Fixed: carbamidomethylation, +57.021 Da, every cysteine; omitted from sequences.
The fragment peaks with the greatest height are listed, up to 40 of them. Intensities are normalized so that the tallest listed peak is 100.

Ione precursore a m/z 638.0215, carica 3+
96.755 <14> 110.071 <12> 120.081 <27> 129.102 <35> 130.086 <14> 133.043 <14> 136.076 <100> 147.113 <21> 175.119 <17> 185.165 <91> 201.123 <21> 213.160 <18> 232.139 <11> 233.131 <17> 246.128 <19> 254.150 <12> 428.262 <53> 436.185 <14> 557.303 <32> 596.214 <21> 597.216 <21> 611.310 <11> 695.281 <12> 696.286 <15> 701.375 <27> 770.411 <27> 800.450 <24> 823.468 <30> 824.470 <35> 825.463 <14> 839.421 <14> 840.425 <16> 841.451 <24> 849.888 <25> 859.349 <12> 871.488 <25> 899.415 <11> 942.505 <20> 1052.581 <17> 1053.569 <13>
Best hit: KAADTTLVAVTANVEPVGR
Reliability: secure
Molecular formula: C82H142N24O28 | Calculated monoisotopic mass: 1911.0425 Da | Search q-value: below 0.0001 | Protein match: G protein beta 1 subunit (TRIADDRAFT_64010, B3RZG6) | Precursor neutral mass: 1911.043 Da | Residues whose order the peaks leave open: K1-L7, N13-V14, P16-V17
Fragment assignments:
ion	m/z
y1	175.119
y2	232.139
b3-NH3	254.150
y4	428.262
y5	557.303
b7	701.375
y7	770.411
b8	800.450
y8	841.451
b9	871.488
y9	942.505
Probably co-isolated: LVERPLDIDYVCCEK (3+), giving y1 147.113, b2 213.160, y3 436.185, y4 596.214, y5 695.281, b7 823.468

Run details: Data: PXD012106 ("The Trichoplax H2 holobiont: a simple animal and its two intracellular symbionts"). Sample source (organism): Trichoplax sp. H2. Conditions of this sample: material: whole animals. Cleavage enzyme: trypsin. Acquired on Q Exactive with HCD.